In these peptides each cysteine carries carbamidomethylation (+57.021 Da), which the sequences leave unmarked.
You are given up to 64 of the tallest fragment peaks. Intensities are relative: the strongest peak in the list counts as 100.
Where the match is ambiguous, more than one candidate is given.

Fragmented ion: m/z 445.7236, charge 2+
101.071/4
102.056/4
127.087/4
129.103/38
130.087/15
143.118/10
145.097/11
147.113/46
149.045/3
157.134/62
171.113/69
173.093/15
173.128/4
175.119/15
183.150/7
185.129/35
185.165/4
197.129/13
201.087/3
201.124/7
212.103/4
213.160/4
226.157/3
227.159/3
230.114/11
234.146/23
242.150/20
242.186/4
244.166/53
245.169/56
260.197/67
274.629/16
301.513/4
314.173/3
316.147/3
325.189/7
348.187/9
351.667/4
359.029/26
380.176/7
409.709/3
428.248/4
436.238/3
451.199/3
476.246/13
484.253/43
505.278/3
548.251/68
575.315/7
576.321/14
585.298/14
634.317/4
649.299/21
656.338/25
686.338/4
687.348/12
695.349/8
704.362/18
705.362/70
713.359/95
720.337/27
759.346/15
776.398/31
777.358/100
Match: IGATPM(ox)ER
Probability correct: 99%
Modifications: oxidation on M6; Elemental formula: C36H63N11O13S; Error: -0.1 ppm; Matched intensity: 45%; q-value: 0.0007; From protein: Heterogeneous nuclear ribonucleoprotein M (HNRNPM, A0A8V1AIA0); Protein's organism: Gallus gallus; Order not shown by the fragments: M6-E7
Matched peaks: Imm-E 102.056, a_2 143.118, b_2 171.113, y_1 175.119, int(GAT-H2O) 212.103, int(GAT) 230.114, b_3 242.150, y_4^2 274.629, y_5-H2O^2 316.147, b_4-H2O 325.189, y_6-H2O^2 351.667, y_7-H2O^2 380.176, y_3 451.199, y_4-CH4SO 484.253, y_4 548.251, y_5-CH4SO 585.298, y_5 649.299, y_6-CH4SO 656.338, y_7-CH4SO 713.359, y_6 720.337, y_7-H2O 759.346, y_7 777.358

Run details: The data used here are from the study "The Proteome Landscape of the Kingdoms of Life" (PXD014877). Sample details: organism: Gallus gallus; fraction: high-pH fraction 7. Digest: trypsin. Peptides were fragmented with HCD and the spectra were recorded on Q Exactive.